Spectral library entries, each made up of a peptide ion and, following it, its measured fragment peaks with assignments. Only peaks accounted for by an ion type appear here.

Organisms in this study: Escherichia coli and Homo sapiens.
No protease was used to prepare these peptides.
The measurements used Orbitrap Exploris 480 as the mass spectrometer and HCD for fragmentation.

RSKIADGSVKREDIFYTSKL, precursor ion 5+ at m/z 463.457
• 120.081/100.00% imm F
• 132.102/7.00% y1
• 136.076/80.92% imm Y
• 260.197/18.46% y2
• 336.195/6.99% b6++
• 347.229/17.24% y3
• 372.236/11.78% b3
• 448.277/45.66% y4
• 481.596/82.84% b13+++
• 519.290/40.18% b14+++
• 568.314/22.12% b15+++
• 593.332/12.06% y5-H2O
• 611.340/34.42% y5
• 671.388/11.59% b6
• 721.889/22.13% b13++
• 778.433/13.38% b14++
Match confidence: 99%